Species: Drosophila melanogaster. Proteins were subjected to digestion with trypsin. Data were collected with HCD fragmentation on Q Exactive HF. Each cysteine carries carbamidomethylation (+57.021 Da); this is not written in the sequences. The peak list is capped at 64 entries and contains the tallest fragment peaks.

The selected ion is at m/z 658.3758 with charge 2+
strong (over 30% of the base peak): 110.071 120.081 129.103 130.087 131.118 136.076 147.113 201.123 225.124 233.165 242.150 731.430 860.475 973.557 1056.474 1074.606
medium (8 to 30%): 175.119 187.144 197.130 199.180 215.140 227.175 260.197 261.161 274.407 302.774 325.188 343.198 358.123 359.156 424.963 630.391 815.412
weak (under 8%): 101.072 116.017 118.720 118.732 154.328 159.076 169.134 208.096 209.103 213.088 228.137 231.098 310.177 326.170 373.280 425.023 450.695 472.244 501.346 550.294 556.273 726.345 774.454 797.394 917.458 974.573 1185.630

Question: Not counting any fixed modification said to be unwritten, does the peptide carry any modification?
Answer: No reportable modification.

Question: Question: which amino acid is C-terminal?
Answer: It is lysine (K).

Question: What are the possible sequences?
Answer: LQTLETEQLLK (prob. 99%)

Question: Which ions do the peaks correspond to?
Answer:
1074.606,y9
242.150,b2
147.113,y1
225.124,b2-NH3
860.475,y7
129.103,y1-H2O
973.557,y8
731.430,y6
130.087,y1-NH3
343.198,b3
199.180,internal-LL-CO
325.188,b3-H2O
187.144,internal-TL-CO
215.140,internal-TL
197.130,internal-TL-H2O
227.175,internal-LL
260.197,y2
359.156,internal-TEQ
815.412,b7
472.244,internal-QTLE
373.280,y3
1185.630,y10-NH3
326.170,b3-NH3
101.072,Q immonium
231.098,internal-ET
213.088,internal-ET-H2O

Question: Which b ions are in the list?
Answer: b2, b3 and b7.

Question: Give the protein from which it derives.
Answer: Titin (sls, Q9I7U4), residues 4268 to 4278 (shared; other genes: 1).